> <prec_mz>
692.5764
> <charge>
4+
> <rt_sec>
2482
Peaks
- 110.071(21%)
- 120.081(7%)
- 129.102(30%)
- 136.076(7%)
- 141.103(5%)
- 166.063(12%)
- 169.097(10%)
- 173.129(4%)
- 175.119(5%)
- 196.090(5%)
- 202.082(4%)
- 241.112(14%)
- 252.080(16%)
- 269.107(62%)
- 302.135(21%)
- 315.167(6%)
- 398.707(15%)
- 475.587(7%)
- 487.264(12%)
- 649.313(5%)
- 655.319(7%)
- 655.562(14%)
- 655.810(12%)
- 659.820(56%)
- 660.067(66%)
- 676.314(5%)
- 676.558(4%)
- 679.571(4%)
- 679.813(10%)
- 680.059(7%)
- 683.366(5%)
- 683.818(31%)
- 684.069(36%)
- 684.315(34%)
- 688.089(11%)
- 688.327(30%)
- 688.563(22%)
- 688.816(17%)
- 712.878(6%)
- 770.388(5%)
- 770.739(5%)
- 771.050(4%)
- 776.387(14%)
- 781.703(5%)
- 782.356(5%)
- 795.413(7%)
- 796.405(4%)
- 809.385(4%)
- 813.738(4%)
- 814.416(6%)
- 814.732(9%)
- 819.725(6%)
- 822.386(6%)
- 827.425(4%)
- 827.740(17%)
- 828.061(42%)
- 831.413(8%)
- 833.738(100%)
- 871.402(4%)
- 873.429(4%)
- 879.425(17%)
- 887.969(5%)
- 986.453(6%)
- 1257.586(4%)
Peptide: MHGDMDQKERDVIMREFRSGSSR
Confidence: 90%
Also possible: none found
Modified residues: none | Elemental formula: C111H183N39O38S3 | Calculated mass: 2766.2748 Da | Precursor error: +0.6 ppm | Intensity explained: 47% | Bonds covered: 8 of 22 | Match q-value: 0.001 | Source protein: Eukaryotic initiation factor 4A-I (EIF4A1, P60842) | Measured neutral mass: 2766.276 Da | Order not shown by the fragments: M5-R10, V12-E16, F17-S22
Annotation:
110.071,imm(H)
120.081,imm(F)
175.119,y1
241.112,a2
269.107,b2
398.707,y7 2+
475.587,y12 3+
659.820,y22 4+
660.067,y22 4+ 13C
688.327,precursor-NH3 4+
712.878,y12 2+
770.388,y13 2+
776.387,y19 3+
796.405,y7
814.732,y20 3+
833.738,y21 3+
879.425,y22 3+
986.453,b16 2+

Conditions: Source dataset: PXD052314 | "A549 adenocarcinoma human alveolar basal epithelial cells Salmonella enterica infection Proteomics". Organisms in this study: Escherichia coli and Homo sapiens. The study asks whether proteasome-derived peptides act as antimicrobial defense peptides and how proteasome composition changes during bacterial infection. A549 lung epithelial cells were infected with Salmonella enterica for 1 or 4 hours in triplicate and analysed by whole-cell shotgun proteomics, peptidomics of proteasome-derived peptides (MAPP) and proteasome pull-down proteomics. Recorded for this sample: strain: A549; material: cells. The peptides were analyzed without enzymatic digestion. For these measurements the instrument was Orbitrap Exploris 480 and fragmentation was done by HCD.